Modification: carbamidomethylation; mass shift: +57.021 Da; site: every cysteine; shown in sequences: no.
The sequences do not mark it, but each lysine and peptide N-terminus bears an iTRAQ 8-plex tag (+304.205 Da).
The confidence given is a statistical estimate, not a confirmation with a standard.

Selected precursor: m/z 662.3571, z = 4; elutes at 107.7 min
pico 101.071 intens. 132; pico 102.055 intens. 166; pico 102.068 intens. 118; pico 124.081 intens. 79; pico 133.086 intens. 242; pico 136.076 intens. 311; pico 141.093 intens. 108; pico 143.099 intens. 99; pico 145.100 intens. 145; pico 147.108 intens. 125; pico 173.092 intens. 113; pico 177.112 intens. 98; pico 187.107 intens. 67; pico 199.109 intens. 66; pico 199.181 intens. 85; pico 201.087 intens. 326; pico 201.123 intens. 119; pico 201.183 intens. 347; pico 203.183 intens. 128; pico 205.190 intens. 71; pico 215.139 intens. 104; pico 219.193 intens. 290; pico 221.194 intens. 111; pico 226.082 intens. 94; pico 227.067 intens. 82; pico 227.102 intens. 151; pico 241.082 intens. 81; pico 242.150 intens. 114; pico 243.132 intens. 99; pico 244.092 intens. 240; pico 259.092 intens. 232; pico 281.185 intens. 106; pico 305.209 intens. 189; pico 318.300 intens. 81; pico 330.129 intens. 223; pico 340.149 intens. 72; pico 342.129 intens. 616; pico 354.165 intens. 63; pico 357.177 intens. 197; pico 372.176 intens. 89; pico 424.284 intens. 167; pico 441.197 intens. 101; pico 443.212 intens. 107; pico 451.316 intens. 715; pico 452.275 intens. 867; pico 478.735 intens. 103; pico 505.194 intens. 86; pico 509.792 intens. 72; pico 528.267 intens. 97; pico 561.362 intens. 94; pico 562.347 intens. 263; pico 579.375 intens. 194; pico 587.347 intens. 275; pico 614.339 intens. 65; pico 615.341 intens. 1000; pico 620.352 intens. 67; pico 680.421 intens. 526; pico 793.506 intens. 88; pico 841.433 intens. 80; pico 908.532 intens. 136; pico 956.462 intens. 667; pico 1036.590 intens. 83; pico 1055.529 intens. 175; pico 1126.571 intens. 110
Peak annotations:
m/z 451.316: y1+ +K
m/z 579.375: y2+ +Q
m/z 680.421: y3+ +T
m/z 793.506: y4+ +I
m/z 908.532: y5+ +D
m/z 1036.590: y6+ +Q
m/z 452.275: b1+ +F
m/z 615.341: b2+ +Y
m/z 841.433: b4+ +PE
m/z 956.462: b5+ +D
m/z 1055.529: b6+ +V
m/z 1126.571: b7+ +A
m/z 561.362: y2-H2O+
m/z 562.347: y2-NH3+
m/z 509.792: y6-H2O++
m/z 424.284: a1+
m/z 587.347: a2+
m/z 173.092: internal AE-CO
m/z 199.109: internal PE-CO
m/z 201.087: internal AE
m/z 215.139: internal IT
m/z 227.102: internal PE
m/z 241.082: internal EE-H2O
m/z 242.150: internal IQ
m/z 243.132: internal EL
m/z 244.092: internal QD
m/z 259.092: internal EE
m/z 330.129: internal AEE
m/z 342.129: internal PED
m/z 354.165: internal EEL-H2O
m/z 357.177: internal IQD
m/z 372.176: internal EEL
m/z 441.197: internal PEDV
m/z 443.212: internal AEEL
m/z 505.194: internal YPED
m/z 101.071: imm. Q
m/z 102.055: imm. E
m/z 136.076: imm. Y
m/z 305.209: whole tag
Sequence: FYPEDVAEELIQDITQK (prob. 99%)
Chemical formula: C106[13C]14H188N26[15N]2O38; Theoretical neutral mass: 2645.4050 Da; Mass error: -2.1 ppm; Matched intensity: 76%; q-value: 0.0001; Protein match: Ezrin (EZR, P15311); Position in protein: 84-100; Neutral mass: 2645.399 Da; Order taken from the database: P3-E4, E8-I11

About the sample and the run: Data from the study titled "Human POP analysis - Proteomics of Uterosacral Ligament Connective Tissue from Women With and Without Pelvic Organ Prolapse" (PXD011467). Origin (species): Homo sapiens. Sample details: material: uterosacral ligament connective tissue. Digestion protease: trypsin. MS used: Q Exactive.